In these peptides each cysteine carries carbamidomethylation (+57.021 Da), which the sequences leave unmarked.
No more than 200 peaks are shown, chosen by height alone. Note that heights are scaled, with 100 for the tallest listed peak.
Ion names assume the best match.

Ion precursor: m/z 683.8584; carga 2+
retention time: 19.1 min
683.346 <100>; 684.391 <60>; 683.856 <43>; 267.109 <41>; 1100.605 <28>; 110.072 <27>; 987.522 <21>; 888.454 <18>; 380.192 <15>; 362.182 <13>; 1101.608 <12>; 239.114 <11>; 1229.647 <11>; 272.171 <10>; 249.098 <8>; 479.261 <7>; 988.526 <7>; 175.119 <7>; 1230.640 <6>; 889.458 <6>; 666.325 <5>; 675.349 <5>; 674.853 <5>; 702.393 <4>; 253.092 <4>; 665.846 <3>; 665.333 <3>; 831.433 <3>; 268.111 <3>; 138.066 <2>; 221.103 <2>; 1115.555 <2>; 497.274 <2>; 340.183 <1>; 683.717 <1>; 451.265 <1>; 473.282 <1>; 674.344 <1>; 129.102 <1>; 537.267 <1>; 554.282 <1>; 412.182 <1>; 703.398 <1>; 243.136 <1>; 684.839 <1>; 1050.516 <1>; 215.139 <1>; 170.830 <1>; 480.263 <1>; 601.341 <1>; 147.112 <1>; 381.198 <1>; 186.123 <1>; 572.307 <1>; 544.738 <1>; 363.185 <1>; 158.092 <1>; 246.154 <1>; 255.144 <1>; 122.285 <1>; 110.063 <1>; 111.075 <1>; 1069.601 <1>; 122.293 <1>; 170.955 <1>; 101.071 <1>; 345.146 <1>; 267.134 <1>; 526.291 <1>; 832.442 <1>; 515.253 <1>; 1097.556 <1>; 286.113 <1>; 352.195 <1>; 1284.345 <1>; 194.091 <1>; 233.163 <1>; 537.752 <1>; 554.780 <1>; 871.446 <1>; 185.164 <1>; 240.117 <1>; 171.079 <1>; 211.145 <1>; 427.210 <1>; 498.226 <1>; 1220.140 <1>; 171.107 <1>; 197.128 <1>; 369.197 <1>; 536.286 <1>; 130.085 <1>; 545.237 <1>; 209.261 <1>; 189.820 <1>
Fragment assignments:
  175.119 y1
  246.154 y2
  473.282 y4
  601.341 y5
  702.393 y6
  831.433 y7
  888.454 y8
  987.522 y9
  1100.605 y10
  1229.647 y11
  267.109 b2
  380.192 b3
  479.261 b4
  536.286 b5
  158.092 y1-NH3
  249.098 b2-H2O
  362.182 b3-H2O
  239.114 a2
  352.195 a3
  451.265 a4
  674.853 p-H2O^2
  675.349 p-NH3^2
  683.856 p^2
  215.139 int EI-CO
  243.136 int EI
  101.071 Imm-Q
  110.072 Imm-H
  111.075 Imm-H+i
  240.117 a2+i
  268.111 b2+i
  363.185 b3-H2O+i
  381.198 b3+i
  480.263 b4+i
  703.398 y6+i
  832.442 y7+i
  889.458 y8+i
  988.526 y9+i
  1101.608 y10+i
  1230.640 y11+i
Rank 1: HEIVGETQNLAR - 0.99
Mods: none; Elemental formula: C57H95N19O20; Calculated mass: 1365.7001 Da; From protein: Uncharacterized protein (PSYICH_LOCUS7382, A0A9P0GE83); Organism: Psylliodes chrysocephalus; Stretches of unproven order: N9-L10

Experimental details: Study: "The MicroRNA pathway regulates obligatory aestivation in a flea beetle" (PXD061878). The sample was sourced from Psylliodes chrysocephalus. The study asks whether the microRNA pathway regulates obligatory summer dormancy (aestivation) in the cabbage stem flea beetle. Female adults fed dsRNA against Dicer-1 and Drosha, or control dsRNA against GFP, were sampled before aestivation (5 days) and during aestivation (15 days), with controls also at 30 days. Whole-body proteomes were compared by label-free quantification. Conditions of this sample: material: whole body, adult females (pool of 4). Proteolysis was carried out with trypsin. Instrument: Q Exactive (fragmentation by HCD).